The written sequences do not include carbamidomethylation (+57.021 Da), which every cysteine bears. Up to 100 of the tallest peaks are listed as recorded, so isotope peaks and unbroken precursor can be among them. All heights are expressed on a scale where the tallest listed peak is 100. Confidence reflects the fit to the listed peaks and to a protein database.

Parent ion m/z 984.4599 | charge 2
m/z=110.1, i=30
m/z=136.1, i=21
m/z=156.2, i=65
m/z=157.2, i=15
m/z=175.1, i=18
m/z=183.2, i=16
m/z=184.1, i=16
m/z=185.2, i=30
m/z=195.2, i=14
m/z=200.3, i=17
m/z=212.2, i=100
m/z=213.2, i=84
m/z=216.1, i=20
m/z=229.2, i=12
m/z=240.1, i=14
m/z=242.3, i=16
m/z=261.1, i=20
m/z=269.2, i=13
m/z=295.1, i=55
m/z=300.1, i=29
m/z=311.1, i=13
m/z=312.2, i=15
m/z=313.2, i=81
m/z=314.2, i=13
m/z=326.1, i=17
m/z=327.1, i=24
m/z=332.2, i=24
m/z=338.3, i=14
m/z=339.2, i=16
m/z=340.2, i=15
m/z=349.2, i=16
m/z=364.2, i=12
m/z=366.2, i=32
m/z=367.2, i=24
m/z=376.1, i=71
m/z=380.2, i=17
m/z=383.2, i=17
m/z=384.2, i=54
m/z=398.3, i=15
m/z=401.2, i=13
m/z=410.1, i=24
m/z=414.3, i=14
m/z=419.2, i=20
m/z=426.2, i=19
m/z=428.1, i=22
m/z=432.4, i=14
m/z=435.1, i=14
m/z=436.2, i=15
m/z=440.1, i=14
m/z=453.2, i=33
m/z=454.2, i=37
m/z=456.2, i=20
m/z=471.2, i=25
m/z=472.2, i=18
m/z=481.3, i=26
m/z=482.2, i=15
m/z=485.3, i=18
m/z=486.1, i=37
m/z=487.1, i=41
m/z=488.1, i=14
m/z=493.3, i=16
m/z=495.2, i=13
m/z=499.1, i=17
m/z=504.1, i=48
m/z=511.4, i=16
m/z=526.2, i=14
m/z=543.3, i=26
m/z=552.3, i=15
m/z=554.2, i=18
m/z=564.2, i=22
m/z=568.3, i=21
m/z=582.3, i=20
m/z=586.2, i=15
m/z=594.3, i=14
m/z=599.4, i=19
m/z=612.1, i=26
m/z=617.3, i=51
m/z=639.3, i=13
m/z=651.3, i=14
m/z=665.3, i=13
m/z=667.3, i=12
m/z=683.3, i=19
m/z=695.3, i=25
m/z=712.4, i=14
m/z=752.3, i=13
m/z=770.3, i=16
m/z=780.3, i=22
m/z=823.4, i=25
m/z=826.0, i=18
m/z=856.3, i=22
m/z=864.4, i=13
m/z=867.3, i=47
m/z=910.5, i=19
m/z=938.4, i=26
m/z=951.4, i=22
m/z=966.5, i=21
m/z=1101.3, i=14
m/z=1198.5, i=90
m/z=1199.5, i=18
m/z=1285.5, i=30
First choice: LADPNTASPYASYLQYGH (0.99)
PTMs: none; Error: -0.4 ppm; Share of listed intensity explained: 31%; Bonds covered: 12 of 17; Order not fixed by the main ion series: L1-A2, P4-N5, P9-Y10, A11-S12, Y16-G17
Peak labels:
imm. H: 110.1
imm. Y: 136.1
y1: 156.2
b2: 185.2
b3: 300.1
y3: 376.1
y4-H2O: 486.1
b5-H2O: 493.3
y4: 504.1
b5: 511.4
b6-H2O: 594.3
b6: 612.1
y5: 617.3
b7-H2O: 665.3
b7: 683.3
b8-H2O: 752.3
b8: 770.3
y6: 780.3
y7 or b9: 867.3
y8: 938.4
y9 or b11: 1101.3
y10: 1198.5
y10 13C: 1199.5
y11: 1285.5

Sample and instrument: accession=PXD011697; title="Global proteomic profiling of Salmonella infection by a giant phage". Taxonomy: Salmonella phage SPN3US. Sample details: material: cells; medium: M9CA medium with glucose. Digestion: trypsin. Source instrument: Orbitrap Fusion Lumos. Fragments were measured at unit resolution, so match them within 0.5 m/z.